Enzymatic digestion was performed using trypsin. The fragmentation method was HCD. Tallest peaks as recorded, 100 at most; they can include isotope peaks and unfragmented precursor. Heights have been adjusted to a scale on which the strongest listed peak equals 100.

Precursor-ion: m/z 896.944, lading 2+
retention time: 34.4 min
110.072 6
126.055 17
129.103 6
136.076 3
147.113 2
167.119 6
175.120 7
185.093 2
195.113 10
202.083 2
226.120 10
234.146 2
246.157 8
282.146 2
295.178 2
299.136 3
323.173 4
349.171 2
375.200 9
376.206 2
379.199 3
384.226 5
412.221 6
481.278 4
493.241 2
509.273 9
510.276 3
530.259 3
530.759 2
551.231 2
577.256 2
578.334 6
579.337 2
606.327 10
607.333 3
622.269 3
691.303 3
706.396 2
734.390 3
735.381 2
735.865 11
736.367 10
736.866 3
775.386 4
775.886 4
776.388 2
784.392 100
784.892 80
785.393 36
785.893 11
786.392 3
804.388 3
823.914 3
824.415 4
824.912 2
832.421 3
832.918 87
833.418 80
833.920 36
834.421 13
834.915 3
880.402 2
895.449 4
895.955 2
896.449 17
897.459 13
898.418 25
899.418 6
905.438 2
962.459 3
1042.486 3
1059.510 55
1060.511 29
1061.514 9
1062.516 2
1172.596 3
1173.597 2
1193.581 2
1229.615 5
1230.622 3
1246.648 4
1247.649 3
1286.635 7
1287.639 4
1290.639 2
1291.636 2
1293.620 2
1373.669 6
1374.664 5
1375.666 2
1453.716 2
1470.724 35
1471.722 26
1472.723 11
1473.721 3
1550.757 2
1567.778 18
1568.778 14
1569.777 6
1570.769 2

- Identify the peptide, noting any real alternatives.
  GAPPPSGGLPGTLNSDEAR
Estimated confidence: 99%

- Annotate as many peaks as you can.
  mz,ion
167.119,internal-PP-CO
175.120,y1
185.093,internal-PS
195.113,internal-PP
202.083,internal-NS
226.120,b3
246.157,y2
282.146,internal-PPS
295.178,a4
299.136,internal-PSGG
323.173,b4
375.200,y3
376.206,y3 isotope
379.199,internal-PPPS
412.221,internal-PSGGL
493.241,internal-PPPSGG
509.273,internal-PPSGGL
510.276,internal-PPSGGL isotope
530.259,y10++
530.759,y10++ isotope
577.256,y5
691.303,y6
734.390,b9
735.865,y15++
736.367,y15++ isotope
736.866,y15++ 2nd isotope
775.386,y16-H2O++
775.886,y16-H2O++ isotope
776.388,y16-H2O++ 2nd isotope
784.392,y16++
784.892,y16++ isotope
785.393,y16++ 2nd isotope
785.893,y16++ 3rd isotope
804.388,y7
823.914,y17-H2O++
824.415,y17-H2O++ isotope
824.912,y17-H2O++ 2nd isotope
832.918,y17++
833.418,y17++ isotope
833.920,y17++ 2nd isotope
834.421,y17++ 3rd isotope
905.438,y8
962.459,y9
1042.486,y10-NH3
1059.510,y10
1060.511,y10 isotope
1061.514,y10 2nd isotope
1062.516,y10 3rd isotope
1172.596,y11
1173.597,y11 isotope
1229.615,y12
1230.622,y12 isotope
1286.635,y13
1287.639,y13 isotope
1373.669,y14
1374.664,y14 isotope
1375.666,y14 2nd isotope
1470.724,y15
1471.722,y15 isotope
1472.723,y15 2nd isotope
1473.721,y15 3rd isotope
1550.757,y16-NH3
1567.778,y16
1568.778,y16 isotope
1569.777,y16 2nd isotope
1570.769,y16 3rd isotope

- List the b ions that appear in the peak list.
  b3, b4 and b9.

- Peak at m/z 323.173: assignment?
  mz=323.173; ion=b4; description=the first 4 residues (GAPP), charge 1+

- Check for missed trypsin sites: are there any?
  No site was missed.